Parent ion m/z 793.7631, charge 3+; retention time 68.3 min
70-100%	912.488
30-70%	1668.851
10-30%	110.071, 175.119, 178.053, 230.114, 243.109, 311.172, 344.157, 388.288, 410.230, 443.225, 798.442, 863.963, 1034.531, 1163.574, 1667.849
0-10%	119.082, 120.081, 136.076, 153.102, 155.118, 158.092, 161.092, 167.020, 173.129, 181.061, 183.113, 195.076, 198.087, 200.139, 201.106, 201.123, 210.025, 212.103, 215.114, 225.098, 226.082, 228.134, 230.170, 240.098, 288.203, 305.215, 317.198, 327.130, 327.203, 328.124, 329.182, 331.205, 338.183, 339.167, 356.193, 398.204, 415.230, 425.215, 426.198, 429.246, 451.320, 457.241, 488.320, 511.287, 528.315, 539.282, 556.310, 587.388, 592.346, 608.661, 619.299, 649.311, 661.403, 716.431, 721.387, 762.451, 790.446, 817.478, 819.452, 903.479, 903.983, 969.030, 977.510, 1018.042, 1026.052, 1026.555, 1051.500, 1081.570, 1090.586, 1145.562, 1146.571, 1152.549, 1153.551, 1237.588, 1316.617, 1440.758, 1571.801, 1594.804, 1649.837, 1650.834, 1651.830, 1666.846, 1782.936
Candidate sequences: {"VTQNLPMK(+304.21)EGC(+57.02)TEVSLLR": "99%"}
Molecular formula: C95[13C]7H176N26[15N]2O32S2; Theoretical neutral mass: 2378.2622 Da; Precursor error: +2.2 ppm; Matched intensity: 61%; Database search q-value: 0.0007; Protein: Heterogeneous nuclear ribonucleoprotein U-like protein 2 (Hnrnpul2, Q00PI9); Residues: 296-313; Organism: Mus musculus; Stretches of unproven order: V1-T2, S15-L16
Ion assignments: 158.092 -> y1-NH3, 173.129 -> a2, 175.119 -> y1, 183.113 -> b2-H2O, 200.139 -> NL-CO internal, 201.123 -> b2, 212.103 -> TQ-H2O internal, 215.114 -> QN-CO internal, 228.134 -> NL internal, 230.114 -> TQ internal, 243.109 -> QN internal, 288.203 -> y2, 305.215 -> cleaved tag, 311.172 -> b3-H2O, 329.182 -> b3, 344.157 -> TQN internal, 356.193 -> QNL internal, 415.230 -> a4, 425.215 -> b4-H2O, 426.198 -> b4-NH3, 443.225 -> b4, 457.241 -> TQNL internal, 488.320 -> y4, 528.315 -> a5, 539.282 -> b5-NH3, 556.310 -> b5, 587.388 -> y5, 661.403 -> PMK(+304.21) internal, 716.431 -> y6, 790.446 -> PMK(+304.21)E internal, 798.442 -> y11++, 817.478 -> y7, 863.963 -> y12++, 903.479 -> y13-H2O++, 903.983 -> y13-NH3++, 912.488 -> y13++, 969.030 -> y14++, 977.510 -> y8, 1026.052 -> y15++, 1026.555 -> y15++ iso1, 1034.531 -> y9, 1081.570 -> y16-NH3++, 1145.562 -> y10-H2O, 1146.571 -> y10-H2O iso1, 1163.574 -> y10

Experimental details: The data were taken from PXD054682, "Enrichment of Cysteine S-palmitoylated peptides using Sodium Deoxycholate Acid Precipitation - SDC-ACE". The study covers Acyrthosiphon pisum and Mus musculus. Conditions of this sample: material: tissue membrane protein fraction (pooled TMT mix of six tissues); tmt channels: kidney, heart, brain, liver, brown adipose tissue, white adipose tissue (2 replicates each), tissue mixture; extract: SDC-ACE enriched de-palmitoylated peptides; method: TMTpro labelling, high pH RP fractionation, Orbitrap Exploris 480, HCD; fraction: high pH fraction 04. Proteolytic enzyme: trypsin. Fragmentation | HCD.